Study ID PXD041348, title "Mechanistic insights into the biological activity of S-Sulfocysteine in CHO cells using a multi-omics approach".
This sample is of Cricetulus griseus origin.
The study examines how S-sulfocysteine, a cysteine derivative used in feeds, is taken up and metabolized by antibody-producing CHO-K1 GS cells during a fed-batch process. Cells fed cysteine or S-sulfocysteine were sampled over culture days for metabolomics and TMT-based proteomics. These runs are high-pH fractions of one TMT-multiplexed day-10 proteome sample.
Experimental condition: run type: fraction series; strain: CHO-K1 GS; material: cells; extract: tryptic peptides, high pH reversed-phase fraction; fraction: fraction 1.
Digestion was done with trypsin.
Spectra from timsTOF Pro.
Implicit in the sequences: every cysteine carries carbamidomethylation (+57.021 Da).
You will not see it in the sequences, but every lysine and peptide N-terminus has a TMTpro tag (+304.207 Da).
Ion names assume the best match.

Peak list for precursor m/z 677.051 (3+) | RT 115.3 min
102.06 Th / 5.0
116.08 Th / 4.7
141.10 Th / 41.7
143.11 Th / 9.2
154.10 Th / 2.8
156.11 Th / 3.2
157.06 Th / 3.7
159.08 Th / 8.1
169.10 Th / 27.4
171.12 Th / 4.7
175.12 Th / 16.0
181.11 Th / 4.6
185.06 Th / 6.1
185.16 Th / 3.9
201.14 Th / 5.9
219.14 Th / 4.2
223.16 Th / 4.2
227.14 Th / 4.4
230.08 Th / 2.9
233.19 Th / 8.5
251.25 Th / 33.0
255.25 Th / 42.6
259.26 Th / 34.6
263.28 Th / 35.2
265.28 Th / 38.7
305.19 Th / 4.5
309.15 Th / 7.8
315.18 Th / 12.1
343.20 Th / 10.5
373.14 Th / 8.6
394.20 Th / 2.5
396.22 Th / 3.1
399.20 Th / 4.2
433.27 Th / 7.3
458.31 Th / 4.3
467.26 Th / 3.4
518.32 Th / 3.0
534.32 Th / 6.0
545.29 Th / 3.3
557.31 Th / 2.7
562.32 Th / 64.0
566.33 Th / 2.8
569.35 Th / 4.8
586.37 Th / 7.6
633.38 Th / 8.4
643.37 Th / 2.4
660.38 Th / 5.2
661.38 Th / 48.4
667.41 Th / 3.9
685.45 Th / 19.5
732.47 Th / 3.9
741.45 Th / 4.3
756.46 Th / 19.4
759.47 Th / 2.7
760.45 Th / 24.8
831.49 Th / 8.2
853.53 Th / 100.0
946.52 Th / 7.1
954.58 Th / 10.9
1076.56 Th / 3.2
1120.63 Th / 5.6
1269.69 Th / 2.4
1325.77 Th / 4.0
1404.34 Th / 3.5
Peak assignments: [(175.12, "y1"), (396.22, "internal PAVQ"), (433.27, "b1"), (458.31, "y4"), (467.26, "internal PAVQA"), (534.32, "a2"), (545.29, "b2-17"), (562.32, "b2"), (569.35, "y5-17"), (586.37, "y5"), (633.38, "a3"), (643.37, "b3-18"), (661.38, "b3"), (685.45, "y6"), (756.46, "y7"), (760.45, "b4"), (831.49, "b5"), (853.53, "y8"), (946.52, "b6"), (954.58, "y9"), (1269.69, "y12")]
Proposed peptide: QEVVADETPAVQAVLR - fairly high
PTMs: only the fixed ones; Elemental formula: C82[13C]7H150N22[15N]2O29; Calculated monoisotopic mass: 2028.1176 Da; Explained intensity: 46%; Measured neutral mass: 2028.131 Da; Peptide ends: one end was not made by the enzyme; Order not shown by the fragments: A13-L15